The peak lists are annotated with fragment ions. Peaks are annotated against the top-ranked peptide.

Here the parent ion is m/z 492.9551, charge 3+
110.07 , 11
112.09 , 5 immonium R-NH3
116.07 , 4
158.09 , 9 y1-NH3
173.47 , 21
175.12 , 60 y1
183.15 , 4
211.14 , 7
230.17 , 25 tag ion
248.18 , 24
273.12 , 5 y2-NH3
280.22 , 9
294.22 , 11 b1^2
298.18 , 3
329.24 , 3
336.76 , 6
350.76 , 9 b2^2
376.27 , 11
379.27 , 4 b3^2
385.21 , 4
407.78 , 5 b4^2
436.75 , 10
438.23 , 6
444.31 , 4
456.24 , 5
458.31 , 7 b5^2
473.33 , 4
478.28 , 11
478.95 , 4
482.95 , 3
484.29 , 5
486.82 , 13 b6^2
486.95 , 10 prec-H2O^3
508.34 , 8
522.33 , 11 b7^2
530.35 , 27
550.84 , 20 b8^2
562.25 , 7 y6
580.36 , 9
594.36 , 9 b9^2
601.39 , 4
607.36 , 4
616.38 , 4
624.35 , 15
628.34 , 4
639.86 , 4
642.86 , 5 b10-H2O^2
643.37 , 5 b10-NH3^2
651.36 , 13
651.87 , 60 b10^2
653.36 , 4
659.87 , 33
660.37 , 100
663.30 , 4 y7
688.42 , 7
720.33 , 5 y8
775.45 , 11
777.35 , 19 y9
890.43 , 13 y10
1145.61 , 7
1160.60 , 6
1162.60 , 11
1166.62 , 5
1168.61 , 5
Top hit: [TMT6plex]-K[TMT6plex]LGGTGAGSDR
Confidence in the match: 99%
Theoretical neutral mass: 1475.8462 Da
Mass error: -1.8 ppm
Bonds covered: 10 of 10
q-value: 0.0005
Source protein: SGF29 C-terminal domain-containing protein (CTHT_0040490, G0S9Z9)
Order not fixed by the main ion series: none

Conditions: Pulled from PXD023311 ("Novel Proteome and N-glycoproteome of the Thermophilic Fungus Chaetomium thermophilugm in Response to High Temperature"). The sample was obtained from Thermochaetoides thermophila. Sample details: strain: CGMCC 3.17990; material: mycelium; medium: CCM medium; time: 3 days growth; temperature: 30, 50 and 55 °C mixed in one TMT set; fraction: 16. Cleavage enzyme: trypsin. The instrument was Q Exactive Plus, and the fragmentation method was HCD.